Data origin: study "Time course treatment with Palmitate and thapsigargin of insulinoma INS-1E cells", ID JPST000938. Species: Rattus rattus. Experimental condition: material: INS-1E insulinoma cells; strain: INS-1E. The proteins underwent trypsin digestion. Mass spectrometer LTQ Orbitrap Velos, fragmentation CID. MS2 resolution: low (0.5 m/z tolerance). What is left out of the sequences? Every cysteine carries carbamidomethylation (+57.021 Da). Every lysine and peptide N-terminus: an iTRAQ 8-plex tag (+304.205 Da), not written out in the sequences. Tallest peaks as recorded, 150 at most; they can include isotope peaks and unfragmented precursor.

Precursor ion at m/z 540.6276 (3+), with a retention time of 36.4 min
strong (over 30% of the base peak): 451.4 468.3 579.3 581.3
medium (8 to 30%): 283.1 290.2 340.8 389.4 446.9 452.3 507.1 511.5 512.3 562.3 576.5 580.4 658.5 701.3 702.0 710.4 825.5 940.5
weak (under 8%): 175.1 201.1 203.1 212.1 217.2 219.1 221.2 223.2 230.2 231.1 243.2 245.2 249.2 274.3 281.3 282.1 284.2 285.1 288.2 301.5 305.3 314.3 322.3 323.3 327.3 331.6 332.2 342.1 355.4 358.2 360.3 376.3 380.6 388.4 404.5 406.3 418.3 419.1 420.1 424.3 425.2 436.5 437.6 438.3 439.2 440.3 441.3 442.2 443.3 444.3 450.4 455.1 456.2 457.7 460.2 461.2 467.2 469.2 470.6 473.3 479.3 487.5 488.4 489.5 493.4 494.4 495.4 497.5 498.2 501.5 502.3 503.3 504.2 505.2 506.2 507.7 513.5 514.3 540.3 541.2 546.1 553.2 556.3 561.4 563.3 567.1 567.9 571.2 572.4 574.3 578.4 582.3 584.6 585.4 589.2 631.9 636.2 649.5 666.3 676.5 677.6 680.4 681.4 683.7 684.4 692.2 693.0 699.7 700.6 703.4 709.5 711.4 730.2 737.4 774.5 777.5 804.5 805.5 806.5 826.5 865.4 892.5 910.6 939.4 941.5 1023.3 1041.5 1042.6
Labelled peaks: 451.4 y1+ | 579.3 y2+ | 290.2 y2++ | 680.4 y3+ | 340.8 y3++ | 468.3 b1+ | 581.3 b2+ | 710.4 b3+ | 825.5 b4+ | 940.5 b5+ | 1041.5 b6+ | 562.3 y2-NH3+ | 389.4 y4-H2O++ | 446.9 y5-H2O++ | 511.5 y6-H2O++ | 512.3 b6-H2O++ | 576.5 b7-H2O++ | 452.3 y1+ isotope | 469.2 b1+ isotope | 580.4 y2+ isotope | 582.3 b2+ isotope | 681.4 y3+ isotope | 711.4 b3+ isotope | 826.5 b4+ isotope | 941.5 b5+ isotope | 1042.6 b6+ isotope
Call: YIEDDTQK [99%]
Modifications: only the fixed ones; Elemental formula: C57[13C]14H114N16[15N]2O24; Calculated mass: 1618.8664 Da; Precursor mass error: -3.3 ppm; Explained intensity: 53%; Bonds covered: 7 of 7; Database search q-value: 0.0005; Neutral mass: 1618.861 Da; Stretches of unproven order: none